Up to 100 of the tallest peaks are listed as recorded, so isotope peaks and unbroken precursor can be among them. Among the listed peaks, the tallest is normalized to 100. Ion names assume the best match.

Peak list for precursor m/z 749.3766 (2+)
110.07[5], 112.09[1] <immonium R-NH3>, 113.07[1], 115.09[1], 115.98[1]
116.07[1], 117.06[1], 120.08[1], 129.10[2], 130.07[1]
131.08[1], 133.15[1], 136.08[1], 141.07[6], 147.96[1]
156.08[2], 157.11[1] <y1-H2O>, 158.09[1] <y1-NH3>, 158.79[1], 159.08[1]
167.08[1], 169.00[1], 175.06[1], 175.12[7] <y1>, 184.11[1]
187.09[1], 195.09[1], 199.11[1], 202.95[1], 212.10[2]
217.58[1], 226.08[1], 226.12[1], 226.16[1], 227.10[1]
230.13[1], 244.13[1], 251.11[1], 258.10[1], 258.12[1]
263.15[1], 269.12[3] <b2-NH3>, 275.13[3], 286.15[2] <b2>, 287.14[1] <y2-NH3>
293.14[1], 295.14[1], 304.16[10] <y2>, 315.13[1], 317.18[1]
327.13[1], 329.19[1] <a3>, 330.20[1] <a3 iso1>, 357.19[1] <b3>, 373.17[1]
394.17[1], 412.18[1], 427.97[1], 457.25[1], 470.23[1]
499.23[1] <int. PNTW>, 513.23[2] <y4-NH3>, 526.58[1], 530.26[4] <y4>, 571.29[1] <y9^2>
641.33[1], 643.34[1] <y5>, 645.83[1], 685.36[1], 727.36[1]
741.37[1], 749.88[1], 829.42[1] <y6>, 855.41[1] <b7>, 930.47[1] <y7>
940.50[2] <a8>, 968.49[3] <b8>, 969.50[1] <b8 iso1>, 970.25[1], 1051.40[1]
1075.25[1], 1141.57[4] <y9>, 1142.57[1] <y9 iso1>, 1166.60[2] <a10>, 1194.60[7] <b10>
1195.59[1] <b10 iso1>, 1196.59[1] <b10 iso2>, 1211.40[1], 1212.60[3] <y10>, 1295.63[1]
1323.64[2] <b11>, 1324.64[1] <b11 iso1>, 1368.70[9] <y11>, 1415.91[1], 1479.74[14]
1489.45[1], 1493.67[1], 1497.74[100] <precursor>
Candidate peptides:
#1 ERAPNTWLPEER - very high, 99%
Elemental formula: C65H100N20O21
Monoisotopic mass: 1496.7372 Da
Neutral mass: 1496.739 Da
Residues whose order the peaks leave open: P4-N5, P9-E10

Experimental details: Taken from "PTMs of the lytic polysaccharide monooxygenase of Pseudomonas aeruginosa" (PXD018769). The sample analysed here came from Pseudomonas aeruginosa. Post-translational modifications of the lytic polysaccharide monooxygenase CbpD from Pseudomonas aeruginosa were characterised by mass spectrometry. The purified protein was digested with trypsin or chymotrypsin. Sample conditions: material: purified CbpD protein. The sample was digested using trypsin. MS used: Q Exactive.